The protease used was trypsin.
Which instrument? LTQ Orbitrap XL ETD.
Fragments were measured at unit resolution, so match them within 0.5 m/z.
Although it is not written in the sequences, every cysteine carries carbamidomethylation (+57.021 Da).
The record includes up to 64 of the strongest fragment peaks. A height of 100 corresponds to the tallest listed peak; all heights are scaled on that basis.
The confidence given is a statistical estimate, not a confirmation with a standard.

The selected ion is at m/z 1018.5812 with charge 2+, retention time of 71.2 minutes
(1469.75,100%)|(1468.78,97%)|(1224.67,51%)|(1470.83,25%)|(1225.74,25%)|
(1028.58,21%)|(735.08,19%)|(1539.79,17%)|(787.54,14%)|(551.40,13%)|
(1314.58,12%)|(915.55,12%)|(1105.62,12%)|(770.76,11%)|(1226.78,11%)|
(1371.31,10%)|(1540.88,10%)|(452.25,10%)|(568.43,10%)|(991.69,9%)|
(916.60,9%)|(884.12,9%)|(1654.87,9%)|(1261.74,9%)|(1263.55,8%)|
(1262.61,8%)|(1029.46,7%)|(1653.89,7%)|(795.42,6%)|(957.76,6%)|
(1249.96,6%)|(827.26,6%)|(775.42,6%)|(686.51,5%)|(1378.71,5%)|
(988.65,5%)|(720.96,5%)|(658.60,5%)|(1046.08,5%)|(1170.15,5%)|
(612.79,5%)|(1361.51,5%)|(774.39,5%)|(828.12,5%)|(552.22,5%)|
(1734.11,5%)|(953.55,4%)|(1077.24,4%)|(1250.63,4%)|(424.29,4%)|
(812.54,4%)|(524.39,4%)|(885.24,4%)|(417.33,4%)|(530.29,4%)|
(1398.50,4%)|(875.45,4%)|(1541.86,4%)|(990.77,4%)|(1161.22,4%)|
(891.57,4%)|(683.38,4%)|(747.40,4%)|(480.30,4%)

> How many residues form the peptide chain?
18 residues.

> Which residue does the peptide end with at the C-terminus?
R (arginine).

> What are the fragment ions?
y3 +IER: 417.33
y4 +L: 530.29
y5 +Q: 658.60
y6 +E: 787.54
y7 +Q: 915.55
y8 +L: 1028.58
y10 +PV: 1224.67
y10 2+: 612.79
y11 2+ +F: 686.51
y12 +P: 1468.78
y12 2+: 735.08
y13 +A: 1539.79
y13 2+: 770.76
y14 +N: 1653.89
y15 2+ +L: 884.12
b6: 568.43
b8 +PF: 812.54
b13: 1378.71
b5-NH3: 480.30
b6-NH3: 551.40
b8-NH3: 795.42
b9-H2O: 891.57
b10-NH3: 991.69
b6-NH3 isotope: 552.22
y8 isotope: 1029.46
y10 isotope: 1225.74
y12 isotope: 1469.75
y13 isotope: 1540.88
y14 isotope: 1654.87

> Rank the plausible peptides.
1. GLVLNAPFPVLQEQLIER: very strong

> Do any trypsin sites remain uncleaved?
There are none.

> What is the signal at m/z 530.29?
The signal at m/z 530.29 is annotated y4: the last 4 residues (LIER), charge 1+.

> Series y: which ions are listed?
y3, y4, y5, y6, y7, y8, y10, y11, y12, y13, y14 and y15.